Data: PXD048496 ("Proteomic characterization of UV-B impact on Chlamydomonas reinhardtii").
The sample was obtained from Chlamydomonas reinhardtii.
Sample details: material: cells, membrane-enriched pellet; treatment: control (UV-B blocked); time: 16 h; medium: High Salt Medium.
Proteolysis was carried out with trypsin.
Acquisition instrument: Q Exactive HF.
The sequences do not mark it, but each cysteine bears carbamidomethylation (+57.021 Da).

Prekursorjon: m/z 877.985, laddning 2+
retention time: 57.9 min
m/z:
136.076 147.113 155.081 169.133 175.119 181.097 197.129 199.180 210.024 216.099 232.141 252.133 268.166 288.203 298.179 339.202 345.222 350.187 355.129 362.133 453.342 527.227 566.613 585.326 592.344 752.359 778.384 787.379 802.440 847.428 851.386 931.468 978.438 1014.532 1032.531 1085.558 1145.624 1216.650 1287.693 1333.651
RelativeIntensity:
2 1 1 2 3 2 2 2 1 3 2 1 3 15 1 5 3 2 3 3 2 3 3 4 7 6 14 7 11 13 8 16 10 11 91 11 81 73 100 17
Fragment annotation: 1287.693: y13+; 1032.531: y10+; 1145.624: y11+; 1216.650: y12+; 931.468: y9+; 1014.532: y10-H2O+; 802.440: y8+; 592.344: b7-H2O+; 339.202: PVAA internal; 175.119: y1+; 268.166: PVA internal; 345.222: y3+; 197.129: PV internal; 169.133: PV-CO internal; 232.141: y2+
Candidate: IGTPVAAITETGAVELGR
Conf.: high, 98%
Also possible: none close
Modifications: none | Molecular formula: C76H131N21O26 | Cleavages seen: 9 of 17 | Protein's organism: Chlamydomonas reinhardtii | Neutral mass: 1753.955 Da | Residues the ladder does not order: I1-V5, T11-E15